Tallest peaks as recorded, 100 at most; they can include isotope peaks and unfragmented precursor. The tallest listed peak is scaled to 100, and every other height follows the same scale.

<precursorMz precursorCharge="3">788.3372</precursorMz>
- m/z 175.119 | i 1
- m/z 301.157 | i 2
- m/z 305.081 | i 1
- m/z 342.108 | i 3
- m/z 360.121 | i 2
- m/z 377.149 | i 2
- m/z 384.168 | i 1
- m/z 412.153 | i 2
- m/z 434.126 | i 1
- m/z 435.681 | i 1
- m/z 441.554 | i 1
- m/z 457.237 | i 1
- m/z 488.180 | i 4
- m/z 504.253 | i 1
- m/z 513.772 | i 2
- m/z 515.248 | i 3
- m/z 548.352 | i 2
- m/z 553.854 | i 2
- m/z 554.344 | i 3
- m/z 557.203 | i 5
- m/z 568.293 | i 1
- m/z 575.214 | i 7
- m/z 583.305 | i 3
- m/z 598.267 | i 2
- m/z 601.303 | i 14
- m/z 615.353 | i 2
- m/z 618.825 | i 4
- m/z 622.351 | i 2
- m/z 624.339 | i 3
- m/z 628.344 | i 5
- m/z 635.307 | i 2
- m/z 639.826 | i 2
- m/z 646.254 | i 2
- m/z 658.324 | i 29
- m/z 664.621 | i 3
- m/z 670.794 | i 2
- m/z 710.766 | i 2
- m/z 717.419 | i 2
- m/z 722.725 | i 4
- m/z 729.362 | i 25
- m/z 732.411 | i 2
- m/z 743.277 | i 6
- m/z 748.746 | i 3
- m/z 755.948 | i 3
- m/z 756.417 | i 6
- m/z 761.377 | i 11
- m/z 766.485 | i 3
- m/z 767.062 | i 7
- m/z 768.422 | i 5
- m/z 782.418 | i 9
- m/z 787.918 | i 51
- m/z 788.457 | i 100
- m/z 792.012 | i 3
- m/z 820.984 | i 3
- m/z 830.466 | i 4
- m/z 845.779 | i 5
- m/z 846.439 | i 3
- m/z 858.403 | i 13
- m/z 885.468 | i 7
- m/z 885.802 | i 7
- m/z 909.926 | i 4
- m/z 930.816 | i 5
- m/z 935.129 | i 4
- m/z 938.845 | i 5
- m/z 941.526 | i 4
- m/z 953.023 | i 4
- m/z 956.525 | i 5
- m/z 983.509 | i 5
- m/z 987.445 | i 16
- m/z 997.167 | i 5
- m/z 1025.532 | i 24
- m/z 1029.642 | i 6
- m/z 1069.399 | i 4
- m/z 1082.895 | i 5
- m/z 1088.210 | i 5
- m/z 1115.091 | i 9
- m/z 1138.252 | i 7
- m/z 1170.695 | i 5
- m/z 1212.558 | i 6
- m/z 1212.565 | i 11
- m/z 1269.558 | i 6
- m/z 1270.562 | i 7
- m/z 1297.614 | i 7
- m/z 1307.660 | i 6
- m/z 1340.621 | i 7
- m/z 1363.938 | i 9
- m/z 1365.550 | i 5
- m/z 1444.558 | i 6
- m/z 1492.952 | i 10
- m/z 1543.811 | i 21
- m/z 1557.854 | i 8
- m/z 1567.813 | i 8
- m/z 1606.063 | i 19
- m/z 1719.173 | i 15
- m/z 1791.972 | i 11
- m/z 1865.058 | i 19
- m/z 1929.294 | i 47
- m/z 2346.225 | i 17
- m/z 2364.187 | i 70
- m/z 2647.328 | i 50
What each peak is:
175.119 → y1 +R
504.253 → y5
601.303 → y6 +P
301.157 → y6²⁺
658.324 → y7 +G
729.362 → y8 +A
858.403 → y9 +E
987.445 → y10 +E
1212.558 → y12 +PQ
1340.621 → y14 +AG
360.121 → b3 +[Gln->pyro-Glu]-QTM[Oxidation]
488.180 → b4 +Q
575.214 → b5 +S
598.267 → y12-NH3²⁺
342.108 → b3-H2O
557.203 → b5-H2O
743.277 → b6-H2O
377.149 → int. TM[Oxidation]Q
Sequences that fit:
* [Gln->pyro-Glu]-QTM[Oxidation]QSWDFAGPQEEAGPSGQGR (99%)
Modified residues: cyclisation to pyroglutamate on the N-terminus and oxidation on M3 | Chemical formula: C99H143N29O37S | Monoisotopic mass: 2361.9920 Da | Mass error: -1.0 ppm | Cleavages seen: 12 of 21 | Species: Physcomitrium patens | Measured neutral mass: 2361.990 Da

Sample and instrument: Species of origin: Physcomitrium patens. The enzyme used for digestion was trypsin. Instrument: LTQ Orbitrap Velos.